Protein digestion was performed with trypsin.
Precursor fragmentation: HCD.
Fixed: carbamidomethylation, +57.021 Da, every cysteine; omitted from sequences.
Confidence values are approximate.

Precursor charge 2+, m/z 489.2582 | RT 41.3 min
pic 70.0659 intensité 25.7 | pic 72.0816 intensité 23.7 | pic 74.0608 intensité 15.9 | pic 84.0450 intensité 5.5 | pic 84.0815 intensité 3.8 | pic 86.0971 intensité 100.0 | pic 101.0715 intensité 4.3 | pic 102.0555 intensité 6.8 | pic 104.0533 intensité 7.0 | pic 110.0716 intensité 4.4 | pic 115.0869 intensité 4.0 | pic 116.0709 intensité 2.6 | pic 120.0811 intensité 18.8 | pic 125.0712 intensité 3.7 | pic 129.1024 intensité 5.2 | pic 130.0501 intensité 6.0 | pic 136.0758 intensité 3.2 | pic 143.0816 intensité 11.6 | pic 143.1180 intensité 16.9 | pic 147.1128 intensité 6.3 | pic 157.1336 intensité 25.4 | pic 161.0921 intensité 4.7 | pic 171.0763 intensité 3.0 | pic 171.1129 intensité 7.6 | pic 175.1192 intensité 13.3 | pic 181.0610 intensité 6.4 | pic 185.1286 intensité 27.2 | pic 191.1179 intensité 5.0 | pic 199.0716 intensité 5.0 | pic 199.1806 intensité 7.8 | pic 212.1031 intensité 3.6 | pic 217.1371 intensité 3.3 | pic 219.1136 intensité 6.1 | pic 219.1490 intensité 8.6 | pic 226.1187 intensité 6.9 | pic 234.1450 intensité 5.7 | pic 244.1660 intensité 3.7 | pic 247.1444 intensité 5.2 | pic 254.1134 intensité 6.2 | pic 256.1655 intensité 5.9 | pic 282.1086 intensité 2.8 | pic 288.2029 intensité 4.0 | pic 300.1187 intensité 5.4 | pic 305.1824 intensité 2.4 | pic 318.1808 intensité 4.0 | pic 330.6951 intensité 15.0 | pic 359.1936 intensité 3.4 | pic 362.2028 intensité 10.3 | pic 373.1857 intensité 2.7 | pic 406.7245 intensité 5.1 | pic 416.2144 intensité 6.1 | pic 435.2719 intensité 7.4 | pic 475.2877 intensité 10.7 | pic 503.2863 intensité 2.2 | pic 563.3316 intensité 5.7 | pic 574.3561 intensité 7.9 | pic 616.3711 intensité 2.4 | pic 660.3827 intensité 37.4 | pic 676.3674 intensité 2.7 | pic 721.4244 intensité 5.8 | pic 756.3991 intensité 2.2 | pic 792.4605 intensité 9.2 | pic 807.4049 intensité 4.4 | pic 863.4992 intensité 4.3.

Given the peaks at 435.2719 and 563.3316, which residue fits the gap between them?
Gap: 128.0597 | Match: glutamine (Q) | Residue mass: 128.0586

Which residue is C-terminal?
Arginine [R].

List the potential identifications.
[Acetyl]-SSTPQFLR
Estimated confidence: 0.99

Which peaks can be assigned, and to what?
86.10 [immonium L/I], 660.38 [y5], 70.07 [immonium P], 120.08 [immonium F], 74.06 [immonium T], 330.70 [y5++], 175.12 [y1], 435.27 [y3], 226.12 [int(PQ)], 102.06 [a1], 130.05 [b1], 563.33 [y4], 84.05 [immonium Q-NH3], 300.12 [b3-H2O], 199.07 [b2-H2O], 101.07 [immonium Q], 288.20 [y2], 373.19 [int(PQF)]
Probable second peptide in the scan: LAAFVLGASK, charge 2, m/z 488.80; its peaks: 147.11 [y1], 185.13 [b2], 234.15 [y2], 256.17 [b3], 305.18 [y3], 362.20 [y4], 475.29 [y5], 574.36 [y6], 721.42 [y7], 792.46 [y8], 863.50 [y9]